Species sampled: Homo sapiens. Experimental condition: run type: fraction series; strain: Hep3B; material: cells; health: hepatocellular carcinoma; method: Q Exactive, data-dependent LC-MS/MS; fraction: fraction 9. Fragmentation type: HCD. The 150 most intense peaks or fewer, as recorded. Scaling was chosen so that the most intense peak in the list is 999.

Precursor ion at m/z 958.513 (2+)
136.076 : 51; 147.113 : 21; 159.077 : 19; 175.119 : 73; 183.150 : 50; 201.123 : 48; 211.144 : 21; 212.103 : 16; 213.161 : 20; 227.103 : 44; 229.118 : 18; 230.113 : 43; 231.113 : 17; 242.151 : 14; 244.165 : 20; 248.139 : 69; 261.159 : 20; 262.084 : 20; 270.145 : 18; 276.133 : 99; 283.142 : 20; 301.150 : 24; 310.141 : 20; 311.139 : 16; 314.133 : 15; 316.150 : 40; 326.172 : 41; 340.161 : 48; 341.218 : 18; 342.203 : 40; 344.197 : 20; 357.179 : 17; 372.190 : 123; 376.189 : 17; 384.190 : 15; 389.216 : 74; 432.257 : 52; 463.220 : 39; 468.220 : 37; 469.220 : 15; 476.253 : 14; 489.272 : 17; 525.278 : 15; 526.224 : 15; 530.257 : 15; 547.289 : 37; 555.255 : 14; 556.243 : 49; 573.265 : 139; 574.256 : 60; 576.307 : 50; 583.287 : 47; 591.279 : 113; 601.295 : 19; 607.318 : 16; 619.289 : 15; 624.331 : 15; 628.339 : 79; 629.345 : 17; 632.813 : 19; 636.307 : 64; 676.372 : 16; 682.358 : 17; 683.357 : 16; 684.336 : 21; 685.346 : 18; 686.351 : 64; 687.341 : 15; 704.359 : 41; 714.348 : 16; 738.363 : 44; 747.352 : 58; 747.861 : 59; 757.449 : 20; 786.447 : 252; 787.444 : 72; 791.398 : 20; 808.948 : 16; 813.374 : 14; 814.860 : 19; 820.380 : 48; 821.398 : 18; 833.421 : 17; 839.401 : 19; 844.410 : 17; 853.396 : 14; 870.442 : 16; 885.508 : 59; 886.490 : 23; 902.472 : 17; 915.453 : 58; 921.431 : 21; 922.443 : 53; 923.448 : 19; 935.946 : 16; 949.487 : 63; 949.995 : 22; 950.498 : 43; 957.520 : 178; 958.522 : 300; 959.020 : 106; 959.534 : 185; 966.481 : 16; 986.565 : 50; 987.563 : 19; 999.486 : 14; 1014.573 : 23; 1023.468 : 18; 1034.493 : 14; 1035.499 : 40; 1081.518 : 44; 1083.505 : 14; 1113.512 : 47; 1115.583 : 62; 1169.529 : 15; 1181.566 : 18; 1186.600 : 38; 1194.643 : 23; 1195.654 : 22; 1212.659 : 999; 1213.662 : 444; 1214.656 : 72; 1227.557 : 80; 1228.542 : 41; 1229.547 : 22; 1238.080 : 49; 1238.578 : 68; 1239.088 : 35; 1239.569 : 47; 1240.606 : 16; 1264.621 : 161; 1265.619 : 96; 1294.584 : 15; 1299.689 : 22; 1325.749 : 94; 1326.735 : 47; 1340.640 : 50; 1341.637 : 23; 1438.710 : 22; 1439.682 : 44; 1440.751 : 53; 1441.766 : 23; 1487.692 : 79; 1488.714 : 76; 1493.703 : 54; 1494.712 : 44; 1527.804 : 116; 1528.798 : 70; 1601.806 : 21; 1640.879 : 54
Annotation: 175.119 y1 +R, 489.272 y4 +TVN, 576.307 y5 +S, 786.447 y7 +PL, 885.508 y8 +V, 986.565 y9 +T, 1115.583 y10 +E, 1212.659 y11 +P, 1325.749 y12 +I, 1440.751 y13 +D, 1527.804 y14 +S, 1640.879 y15 +L, 276.133 b2 +QF, 389.216 b3 +L, 476.253 b4 +S, 591.279 b5 +D, 704.359 b6 +I, 1194.643 y11-H2O, 372.190 b3-NH3, 573.265 b5-H2O, 574.256 b5-NH3, 686.351 b6-H2O, 687.341 b6-NH3, 248.139 a2, 949.487 precursor-H2O^2, 183.150 internal-IP-CO, 201.123 internal-LS, 211.144 internal-IP, 227.103 internal-PE, 229.118 internal-DI, 261.159 internal-FL, 316.150 internal-LSD, 326.172 internal-DIP, 463.220 internal-FLSD, 787.444 y7+i, 949.995 precursor-H2O^2+i, 950.498 precursor-H2O^2+2i, 987.563 y9+i, 1195.654 y11-H2O+i, 1213.662 y11+i, 1214.656 y11+2i, 1441.766 y13+i, 1528.798 y14+i
Candidates, best first: {"QFLSDIPETVPLSTVNR": 0.99}
Modifications: none; Theoretical neutral mass: 1915.0051 Da; Species: Homo sapiens